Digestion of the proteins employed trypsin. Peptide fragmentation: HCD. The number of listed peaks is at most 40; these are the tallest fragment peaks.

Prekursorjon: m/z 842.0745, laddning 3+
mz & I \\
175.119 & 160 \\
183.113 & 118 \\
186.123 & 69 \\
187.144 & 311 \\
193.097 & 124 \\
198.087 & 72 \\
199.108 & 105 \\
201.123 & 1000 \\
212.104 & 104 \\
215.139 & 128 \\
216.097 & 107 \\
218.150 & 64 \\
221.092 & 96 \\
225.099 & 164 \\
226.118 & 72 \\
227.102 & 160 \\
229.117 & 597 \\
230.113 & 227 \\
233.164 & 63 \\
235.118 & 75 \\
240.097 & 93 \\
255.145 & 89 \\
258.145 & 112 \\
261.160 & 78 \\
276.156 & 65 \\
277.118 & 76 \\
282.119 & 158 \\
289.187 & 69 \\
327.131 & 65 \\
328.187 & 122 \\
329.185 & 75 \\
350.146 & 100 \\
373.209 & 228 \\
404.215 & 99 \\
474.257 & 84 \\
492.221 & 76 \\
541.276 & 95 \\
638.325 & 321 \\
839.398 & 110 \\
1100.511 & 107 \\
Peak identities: 218.15 -> y2 | 289.19 -> y3 | 404.22 -> y4 | 541.28 -> y5 | 638.33 -> y6 | 839.40 -> y8 | 1100.51 -> y10 | 229.12 -> b2 | 328.19 -> b3 | 201.12 -> a2 | 193.10 -> int(GY-28) | 198.09 -> int(QS-18) | 212.10 -> int(NP) | 216.10 -> int(QS) | 221.09 -> int(GY) | 230.11 -> int(TQ) | 235.12 -> int(PH) | 258.15 -> int(SLG) | 329.19 -> int(VTQ) | 350.15 -> int(PHD) | 492.22 -> int(PHDAA)
Proposed sequence: DLVTQQSLGYGYVNFSNPHDAAK - 0.90
Molecular formula: C112H166N30O37
Calculated monoisotopic mass: 2523.2030 Da
Error: -0.5 ppm
Share of listed intensity explained: 62%
Observed mass: 2523.202 Da
Residues the ladder does not order: D1-L2, T4-V13, N14-F15, S16-N17, A22-K23